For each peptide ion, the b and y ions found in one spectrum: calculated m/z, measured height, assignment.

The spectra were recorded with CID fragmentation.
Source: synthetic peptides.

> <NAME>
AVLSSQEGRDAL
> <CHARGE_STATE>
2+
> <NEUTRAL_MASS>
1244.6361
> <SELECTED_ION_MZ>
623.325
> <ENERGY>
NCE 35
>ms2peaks
	203.139 / 1 y2
	284.197 / 8 b3
	318.166 / 2 y3
	371.229 / 6 b4
	394.698 / 1 y7++
	438.215 / 2 y8++
	458.261 / 4 b5
	464.746 / 2 b9++
	474.267 / 3 y4
	481.731 / 6 y9++
	522.259 / 19 b10++
	531.289 / 22 y5
	538.273 / 88 y10++
	557.778 / 100 b11++
	586.320 / 8 b6
	587.807 / 4 y11++
	660.331 / 19 y6
	715.362 / 10 b7
	772.384 / 3 b8
	788.390 / 20 y7
	875.422 / 20 y8
	928.485 / 10 b9
	962.454 / 38 y9
	1043.512 / 4 b10
	1075.538 / 13 y10
	1114.549 / 4 b11
$$$$

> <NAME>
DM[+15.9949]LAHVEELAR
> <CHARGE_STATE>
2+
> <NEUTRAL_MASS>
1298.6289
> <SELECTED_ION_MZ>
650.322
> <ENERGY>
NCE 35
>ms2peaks
	246.156 / 5 y2
	263.070 / 8 b2
	309.166 / 3 y5++
	342.163 / 4 b6++
	359.240 / 7 y3
	376.154 / 7 b3
	427.230 / 12 y7++
	447.191 / 3 b4
	462.749 / 6 y8++
	471.205 / 6 b8++
	488.283 / 25 y4
	519.291 / 35 y9++
	527.747 / 100 b9++
	563.266 / 1 b10++
	584.250 / 23 b5
	592.808 / 31 y10++
	617.325 / 24 y5
	683.318 / 8 b6
	716.394 / 24 y6
	812.361 / 71 b7
	853.453 / 37 y7
	924.490 / 18 y8
	941.403 / 9 b8
	1037.574 / 13 y9
	1054.487 / 53 b9
	1125.525 / 7 b10
	1184.609 / 1 y10
$$$$

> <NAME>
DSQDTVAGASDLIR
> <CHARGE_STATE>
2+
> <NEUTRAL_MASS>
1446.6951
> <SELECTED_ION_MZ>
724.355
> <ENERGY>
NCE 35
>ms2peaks
	288.203 / 5 y2
	331.125 / 2 b3
	366.206 / 1 y7++
	401.287 / 5 y3
	446.152 / 5 b4
	451.259 / 1 y9++
	501.783 / 3 y10++
	516.314 / 13 y4
	547.199 / 11 b5
	559.296 / 2 y11++
	603.346 / 36 y5
	623.325 / 9 y12++
	646.268 / 34 b6
	666.841 / 3 y13++
	674.383 / 16 y6
	717.305 / 16 b7
	731.405 / 66 y7
	774.326 / 10 b8
	802.442 / 100 y8
	845.364 / 22 b9
	901.510 / 19 y9
	932.396 / 11 b10
	1002.558 / 8 y10
	1047.422 / 3 b11
	1117.585 / 7 y11
	1160.507 / 8 b12
	1245.643 / 1 y12
	1273.591 / 9 b13
$$$$

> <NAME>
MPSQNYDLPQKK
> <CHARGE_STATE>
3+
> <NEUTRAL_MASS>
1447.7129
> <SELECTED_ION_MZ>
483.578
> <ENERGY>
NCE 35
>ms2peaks
	147.113 / 1 y1
	202.137 / 1 y3++
	229.101 / 2 b2
	250.663 / 2 y4++
	275.208 / 1 y2
	307.205 / 15 y5++
	316.133 / 1 b3
	364.719 / 1 y6++
	403.266 / 1 y3
	446.250 / 1 y7++
	500.319 / 6 y4
	503.272 / 1 y8++
	558.234 / 2 b5
	567.301 / 1 y9++
	610.817 / 19 y10++
	613.403 / 2 y5
	651.811 / 2 b11++
	659.344 / 100 y11++
	721.297 / 1 b6
	728.430 / 1 y6
	836.324 / 10 b7
	891.493 / 1 y7
	949.408 / 1 b8
	1005.536 / 1 y8
	1133.595 / 1 y9
	1174.520 / 1 b10
$$$$

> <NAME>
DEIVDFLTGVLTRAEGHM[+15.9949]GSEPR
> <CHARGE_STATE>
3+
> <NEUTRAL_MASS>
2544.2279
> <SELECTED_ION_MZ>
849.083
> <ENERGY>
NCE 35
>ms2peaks
	245.077 / 5 b2
	272.172 / 13 y2
	273.138 / 3 y5++
	358.161 / 15 b3
	401.214 / 3 y3
	415.185 / 6 y7++
	443.695 / 4 y8++
	457.229 / 6 b4
	488.246 / 4 y4
	508.217 / 3 y9++
	545.268 / 8 y5
	572.256 / 7 b5
	621.786 / 9 y11++
	672.310 / 10 y12++
	692.303 / 7 y6
	719.325 / 16 b6
	728.852 / 14 y13++
	730.393 / 25 b13++
	778.386 / 18 y14++
	806.897 / 59 y15++
	829.362 / 20 y7
	830.433 / 74 b15++
	832.409 / 34 b7
	857.420 / 19 y16++
	886.384 / 28 y8
	913.963 / 49 y17++
	927.473 / 12 b17++
	933.456 / 12 b8
	990.478 / 11 b9
	1000.991 / 5 b18++
	1029.502 / 7 b19++
	1045.010 / 100 y19++
	1086.463 / 9 y10
	1089.546 / 7 b10
	1094.544 / 93 y20++
	1137.539 / 60 b21++
	1151.086 / 23 y21++
	1202.630 / 3 b11
	1215.608 / 3 y22++
	1242.564 / 2 y11
	1303.678 / 3 b12
	1343.612 / 1 y12
	1456.696 / 1 y13
	1459.779 / 1 b13
	1530.816 / 1 b14
	1612.786 / 1 y15
	1659.859 / 2 b15
	1716.880 / 1 b16
	1853.939 / 1 b17
$$$$

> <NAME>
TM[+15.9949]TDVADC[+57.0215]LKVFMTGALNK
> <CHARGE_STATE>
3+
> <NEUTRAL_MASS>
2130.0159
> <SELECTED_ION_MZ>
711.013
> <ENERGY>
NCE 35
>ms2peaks
	223.142 / 1 y4++
	249.090 / 5 b2
	261.156 / 2 y2
	302.177 / 1 y6++
	350.138 / 1 b3
	367.697 / 1 y7++
	374.240 / 1 y3
	441.231 / 1 y8++
	445.277 / 1 y4
	465.165 / 3 b4
	502.298 / 5 y5
	554.813 / 3 y10++
	564.233 / 3 b5
	576.257 / 1 b10++
	603.346 / 6 y6
	625.791 / 4 b11++
	635.271 / 3 b6
	691.370 / 12 y12++
	699.326 / 17 b12++
	734.387 / 7 y7
	748.884 / 10 y13++
	750.297 / 5 b7
	784.402 / 21 y14++
	833.936 / 16 y15++
	843.880 / 1 b15++
	879.399 / 3 b16++
	881.455 / 9 y8
	891.450 / 19 y16++
	910.328 / 2 b8
	935.941 / 3 b17++
	941.974 / 100 y17++
	980.523 / 6 y9
	992.962 / 2 b18++
	1015.491 / 2 y18++
	1023.412 / 2 b9
	1108.618 / 1 y10
	1151.507 / 1 b10
	1221.702 / 1 y11
	1250.576 / 1 b11
	1381.733 / 1 y12
	1397.644 / 1 b12
	1496.760 / 1 y13
	1567.797 / 1 y14
$$$$

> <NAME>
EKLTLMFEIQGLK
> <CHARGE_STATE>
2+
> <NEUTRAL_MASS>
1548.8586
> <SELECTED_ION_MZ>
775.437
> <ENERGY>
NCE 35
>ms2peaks
	258.145 / 8 b2
	260.197 / 2 y2
	317.218 / 10 y3
	344.205 / 1 y6++
	371.229 / 25 b3
	432.238 / 1 b7++
	445.277 / 9 y4
	472.277 / 10 b4
	483.260 / 1 y8++
	553.302 / 1 b9++
	558.361 / 17 y5
	585.361 / 18 b5
	590.326 / 1 y10++
	617.331 / 2 b10++
	645.842 / 2 b11++
	687.404 / 32 y6
	702.384 / 7 b12++
	710.915 / 10 y12++
	716.401 / 16 b6
	834.472 / 70 y7
	863.470 / 10 b7
	965.512 / 100 y8
	992.512 / 7 b8
	1078.597 / 41 y9
	1105.596 / 7 b9
	1179.644 / 59 y10
	1233.655 / 10 b10
	1290.676 / 3 b11
	1292.728 / 46 y11
	1403.760 / 13 b12
	1420.823 / 1 y12
$$$$

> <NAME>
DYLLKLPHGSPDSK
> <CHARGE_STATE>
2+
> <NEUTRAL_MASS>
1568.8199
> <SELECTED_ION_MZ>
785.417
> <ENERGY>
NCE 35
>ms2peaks
	234.145 / 6 y2
	279.098 / 20 b2
	349.172 / 1 y3
	364.172 / 3 y7++
	392.182 / 35 b3
	412.698 / 1 y8++
	422.252 / 1 b7++
	446.225 / 13 y4
	469.241 / 1 y9++
	490.782 / 1 b8++
	505.266 / 20 b4
	519.293 / 1 b9++
	533.257 / 10 y5
	533.288 / 10 y10++
	562.809 / 2 b10++
	590.278 / 31 y6
	611.335 / 1 b11++
	633.361 / 8 b5
	646.372 / 9 y12++
	668.848 / 16 b12++
	712.364 / 6 b13++
	727.904 / 62 y13++
	746.445 / 52 b6
	824.390 / 100 y8
	843.497 / 3 b7
	937.474 / 58 y9
	980.556 / 12 b8
	1037.578 / 5 b9
	1065.569 / 37 y10
	1124.610 / 18 b10
	1178.653 / 14 y11
	1221.663 / 2 b11
	1291.737 / 2 y12
	1336.690 / 21 b12
	1423.722 / 5 b13
$$$$

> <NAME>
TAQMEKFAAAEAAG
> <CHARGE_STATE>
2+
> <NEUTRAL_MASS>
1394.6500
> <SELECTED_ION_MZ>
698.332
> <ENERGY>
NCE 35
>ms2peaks
	218.114 / 1 y3
	301.151 / 1 b3
	347.156 / 4 y4
	418.193 / 4 y5
	418.219 / 4 y9++
	432.191 / 1 b4
	454.221 / 1 b8++
	489.230 / 5 y6
	525.258 / 3 b10++
	548.261 / 1 y11++
	560.267 / 4 y7
	561.234 / 8 b5
	589.779 / 31 b11++
	612.290 / 8 y12++
	625.298 / 99 b12++
	647.808 / 3 y13++
	660.816 / 100 b13++
	689.329 / 7 b6
	707.336 / 1 y8
	835.431 / 2 y9
	836.397 / 3 b7
	907.434 / 12 b8
	964.473 / 2 y10
	978.471 / 11 b9
	1049.508 / 15 b10
	1095.514 / 2 y11
	1178.551 / 9 b11
	1223.573 / 2 y12
	1249.588 / 1 b12
	1294.610 / 1 y13
$$$$

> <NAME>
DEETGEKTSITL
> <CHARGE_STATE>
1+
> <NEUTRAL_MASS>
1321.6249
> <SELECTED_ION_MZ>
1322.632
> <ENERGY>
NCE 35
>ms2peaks
	374.119 / 1 b3
	433.266 / 1 y4
	475.167 / 3 b4
	532.189 / 3 b5
	534.313 / 1 y5
	661.231 / 25 b6
	662.408 / 19 y6
	789.326 / 13 b7
	791.451 / 5 y7
	848.472 / 10 y8
	890.374 / 55 b8
	949.520 / 21 y9
	977.406 / 28 b9
	1078.563 / 16 y10
	1090.490 / 100 b10
	1191.538 / 43 b11
	1207.605 / 54 y11
$$$$

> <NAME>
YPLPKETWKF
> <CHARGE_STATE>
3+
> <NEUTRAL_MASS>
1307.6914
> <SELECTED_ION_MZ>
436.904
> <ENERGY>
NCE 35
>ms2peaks
	166.086 / 4 y1
	240.634 / 1 y3++
	261.123 / 4 b2
	291.158 / 1 y4++
	294.181 / 2 y2
	300.181 / 1 b5++
	364.703 / 1 b6++
	374.207 / 2 b3
	415.226 / 2 b7++
	419.727 / 6 y6++
	468.253 / 22 y7++
	471.260 / 1 b4
	480.261 / 1 y3
	508.266 / 1 b8++
	572.313 / 4 b9++
	573.321 / 100 y9++
	581.308 / 9 y4
	599.355 / 2 b5
	710.351 / 2 y5
	728.398 / 1 b6
	829.445 / 1 b7
	838.446 / 1 y6
	935.499 / 6 y7
	1015.525 / 1 b8
	1048.583 / 1 y8
$$$$